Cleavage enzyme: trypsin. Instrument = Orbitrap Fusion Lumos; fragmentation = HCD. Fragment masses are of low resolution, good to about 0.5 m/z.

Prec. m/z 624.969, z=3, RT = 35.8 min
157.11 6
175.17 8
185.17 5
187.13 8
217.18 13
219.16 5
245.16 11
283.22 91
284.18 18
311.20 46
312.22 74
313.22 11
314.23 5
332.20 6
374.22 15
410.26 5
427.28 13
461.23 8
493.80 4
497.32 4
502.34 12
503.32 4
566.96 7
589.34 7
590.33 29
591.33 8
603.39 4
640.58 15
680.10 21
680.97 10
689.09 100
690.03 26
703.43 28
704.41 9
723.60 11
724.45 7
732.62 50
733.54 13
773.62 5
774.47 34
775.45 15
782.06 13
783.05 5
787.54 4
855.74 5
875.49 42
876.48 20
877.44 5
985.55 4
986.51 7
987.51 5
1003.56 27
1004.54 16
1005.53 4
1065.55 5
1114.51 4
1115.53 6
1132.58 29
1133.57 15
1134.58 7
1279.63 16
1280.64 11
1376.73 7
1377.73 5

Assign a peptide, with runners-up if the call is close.
YFVSPFEQTALYDHR
Match confidence: 0.99

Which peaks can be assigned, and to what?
[(175.17, "y1"), (283.22, "a2"), (311.20, "b2"), (312.22, "y2"), (427.28, "y3"), (497.32, "b4"), (502.34, "y8(2+)"), (566.96, "y9(2+)"), (590.33, "y4"), (591.33, "y4 iso1"), (640.58, "y10(2+)"), (680.10, "y11-H2O(2+)"), (689.09, "y11(2+)"), (703.43, "y5"), (704.41, "y5 iso1"), (732.62, "y12(2+)"), (774.47, "y6"), (775.45, "y6 iso1"), (782.06, "y13(2+)"), (855.74, "y14(2+)"), (875.49, "y7"), (876.48, "y7 iso1"), (985.55, "y8-H2O"), (986.51, "y8-NH3"), (987.51, "y8-NH3 iso1"), (1003.56, "y8"), (1004.54, "y8 iso1"), (1115.53, "y9-NH3"), (1132.58, "y9"), (1133.57, "y9 iso1"), (1279.63, "y10"), (1280.64, "y10 iso1"), (1376.73, "y11"), (1377.73, "y11 iso1")]

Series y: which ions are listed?
y1, y2, y3, y4, y5, y6, y7, y8, y9, y10, y11, y12, y13 and y14.

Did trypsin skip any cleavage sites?
No.